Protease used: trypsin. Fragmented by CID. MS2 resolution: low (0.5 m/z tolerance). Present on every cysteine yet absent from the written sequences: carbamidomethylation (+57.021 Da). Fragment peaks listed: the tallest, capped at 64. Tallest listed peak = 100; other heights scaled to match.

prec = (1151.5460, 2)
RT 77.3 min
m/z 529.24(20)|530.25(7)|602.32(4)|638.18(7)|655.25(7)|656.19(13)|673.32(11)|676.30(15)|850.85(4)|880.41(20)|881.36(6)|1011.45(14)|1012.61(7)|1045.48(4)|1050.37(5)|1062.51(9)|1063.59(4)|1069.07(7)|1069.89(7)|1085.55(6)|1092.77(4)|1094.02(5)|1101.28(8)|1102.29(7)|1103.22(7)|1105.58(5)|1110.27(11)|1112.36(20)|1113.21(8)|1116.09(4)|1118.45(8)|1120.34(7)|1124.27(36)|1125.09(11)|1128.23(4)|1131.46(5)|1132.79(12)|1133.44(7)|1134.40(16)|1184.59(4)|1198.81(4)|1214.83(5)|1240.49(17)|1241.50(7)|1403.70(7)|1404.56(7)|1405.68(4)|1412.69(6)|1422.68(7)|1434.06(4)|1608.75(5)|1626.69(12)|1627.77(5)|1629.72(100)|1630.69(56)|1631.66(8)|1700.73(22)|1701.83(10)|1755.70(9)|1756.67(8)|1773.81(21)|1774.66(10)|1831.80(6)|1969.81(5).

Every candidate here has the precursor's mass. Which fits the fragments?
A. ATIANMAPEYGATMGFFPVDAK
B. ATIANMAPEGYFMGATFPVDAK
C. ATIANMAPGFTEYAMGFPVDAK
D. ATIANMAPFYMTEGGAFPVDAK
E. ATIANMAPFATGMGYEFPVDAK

Best fit: A

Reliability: very high
Interpreted peaks:
- 529.24: y5
- 530.25: y5+i
- 602.32: b6
- 655.25: b7-H2O
- 656.19: b7-NH3
- 673.32: b7
- 676.30: y6
- 850.85: y16^2
- 880.41: y8
- 1011.45: y9
- 1012.61: y9+i
- 1045.48: b10-NH3
- 1062.51: b10
- 1063.59: b10+i
- 1112.36: y10
- 1113.21: y10+i
- 1116.09: y21^2
- 1240.49: y12
- 1241.50: y12+i
- 1403.70: y13
- 1404.56: b14-H2O
- 1422.68: b14
- 1608.75: b16-H2O
- 1626.69: b16
- 1627.77: b16+i
- 1629.72: y15
- 1630.69: y15+i
- 1700.73: y16
- 1701.83: y16+i
- 1755.70: b17-H2O
- 1756.67: b17-H2O+i
- 1773.81: b17
- 1774.66: b17+i
- 1831.80: y17
- 1969.81: b19